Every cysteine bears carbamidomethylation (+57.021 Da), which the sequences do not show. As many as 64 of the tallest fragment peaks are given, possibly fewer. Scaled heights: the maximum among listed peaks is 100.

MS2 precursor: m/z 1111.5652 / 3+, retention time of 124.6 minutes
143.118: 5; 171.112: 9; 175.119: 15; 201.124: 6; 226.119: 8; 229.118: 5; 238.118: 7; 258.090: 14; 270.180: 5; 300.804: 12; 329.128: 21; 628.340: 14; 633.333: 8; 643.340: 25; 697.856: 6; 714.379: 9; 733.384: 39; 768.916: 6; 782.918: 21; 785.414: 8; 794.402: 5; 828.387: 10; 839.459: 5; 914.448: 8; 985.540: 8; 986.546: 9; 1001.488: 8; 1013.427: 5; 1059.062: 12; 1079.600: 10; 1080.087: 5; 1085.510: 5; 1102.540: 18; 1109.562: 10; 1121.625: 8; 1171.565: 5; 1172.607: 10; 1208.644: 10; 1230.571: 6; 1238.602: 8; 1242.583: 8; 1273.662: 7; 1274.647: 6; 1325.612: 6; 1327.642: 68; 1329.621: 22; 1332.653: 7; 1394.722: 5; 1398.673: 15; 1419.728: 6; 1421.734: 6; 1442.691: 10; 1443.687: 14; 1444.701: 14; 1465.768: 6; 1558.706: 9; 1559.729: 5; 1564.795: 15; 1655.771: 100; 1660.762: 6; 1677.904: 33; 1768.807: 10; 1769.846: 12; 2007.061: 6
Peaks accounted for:
a2: 143.118
b2: 171.112
y1: 175.119
int VE-CO: 201.124
int PQ: 226.119
int VE: 229.118
int PC: 258.090
b3: 270.180
int PCA: 329.128
b6: 633.333
y5: 643.340
b12++: 697.856
y6: 714.379
b13++: 733.384
b14++: 782.918
y7: 785.414
y15++: 828.387
b15++: 839.459
y8: 914.448
y9: 1001.488
y10-NH3: 1085.510
y10: 1102.540
b10: 1109.562
b11: 1208.644
b23++: 1274.647
y12: 1327.642
b12: 1394.722
y13: 1398.673
b13: 1465.768
y14: 1558.706
y15: 1655.771
b15: 1677.904
Likeliest peptide: VAVEPHPELHVWAVLPCAPQTSEAAPLEER
Probability correct: 99%
Could also be: none close
Elemental formula: C149H230N40O45S | Calculated monoisotopic mass: 3331.6659 Da | Cleavages seen: 19 of 29 | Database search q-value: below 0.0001 | Source protein: Iron-sulfur cluster assembly factor IBA57, mitochondrial (Iba57, D4ADG2) | Precursor neutral mass: 3331.674 Da

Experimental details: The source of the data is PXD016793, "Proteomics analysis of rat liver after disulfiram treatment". In terms of species, the sample is from Rattus norvegicus. Sample conditions: strain: Sprague-Dawley; material: liver; treatment: none (standard diet alone); dose: 0 mg/kg body weight; medium: standard diet; time: 12 weeks. Proteolytic enzyme: trypsin. The fragmentation method was HCD, and the measurements were made on Q Exactive.